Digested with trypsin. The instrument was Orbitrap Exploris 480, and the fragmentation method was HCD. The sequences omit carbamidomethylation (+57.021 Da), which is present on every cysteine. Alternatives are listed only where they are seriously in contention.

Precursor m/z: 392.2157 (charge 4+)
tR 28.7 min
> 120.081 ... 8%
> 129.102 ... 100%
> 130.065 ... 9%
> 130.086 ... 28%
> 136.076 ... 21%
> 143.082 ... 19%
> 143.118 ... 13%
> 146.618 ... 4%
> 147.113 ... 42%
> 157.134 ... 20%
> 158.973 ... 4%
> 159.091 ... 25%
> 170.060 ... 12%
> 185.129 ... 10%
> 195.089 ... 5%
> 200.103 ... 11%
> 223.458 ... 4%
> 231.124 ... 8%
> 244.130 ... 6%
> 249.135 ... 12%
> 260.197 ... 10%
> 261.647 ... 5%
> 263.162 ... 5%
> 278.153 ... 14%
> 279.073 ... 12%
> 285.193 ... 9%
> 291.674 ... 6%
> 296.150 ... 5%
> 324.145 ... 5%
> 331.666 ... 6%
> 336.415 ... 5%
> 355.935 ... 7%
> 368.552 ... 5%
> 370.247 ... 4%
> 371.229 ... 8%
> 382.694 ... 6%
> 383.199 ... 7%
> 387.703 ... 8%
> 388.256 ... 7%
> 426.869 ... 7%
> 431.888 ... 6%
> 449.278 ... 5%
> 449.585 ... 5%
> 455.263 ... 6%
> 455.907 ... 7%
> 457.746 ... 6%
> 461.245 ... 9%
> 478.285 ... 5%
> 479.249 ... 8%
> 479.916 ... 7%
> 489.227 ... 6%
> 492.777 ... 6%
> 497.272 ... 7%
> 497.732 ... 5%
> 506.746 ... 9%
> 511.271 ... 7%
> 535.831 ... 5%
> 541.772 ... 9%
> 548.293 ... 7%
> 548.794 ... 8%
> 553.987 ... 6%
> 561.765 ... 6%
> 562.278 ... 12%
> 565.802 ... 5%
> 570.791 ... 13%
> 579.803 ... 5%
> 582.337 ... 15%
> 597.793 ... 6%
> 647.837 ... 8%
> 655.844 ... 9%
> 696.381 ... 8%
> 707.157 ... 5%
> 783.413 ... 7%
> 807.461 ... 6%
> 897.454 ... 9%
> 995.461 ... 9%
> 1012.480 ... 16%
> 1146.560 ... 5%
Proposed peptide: IAAGIKN[+0.9840]NSNGHQLK [80%]; else IAAGIKNN[+0.9840]SNGHQLK [15%]
Positional isomers that this scan does not fully resolve.
Precursor neutral mass: 1564.834 Da
Peaks accounted for (first sequence):
  147.113 y1
  260.197 y2
  388.256 y3
  263.162 y4^2+
  582.337 y5
  291.674 y5^2+
  696.381 y6
  783.413 y7
  897.454 y8
  1012.480 y9
  506.746 y9^2+
  570.791 y10^2+
  655.844 y12^2+
  461.245 y13^3+
  185.129 b2
  129.102 y1-H2O
  130.086 y1-NH3
  370.247 y3-H2O
  371.229 y3-NH3
  995.461 y9-NH3
  562.278 y10-NH3^2+
  157.134 a2
  200.103 int. AAG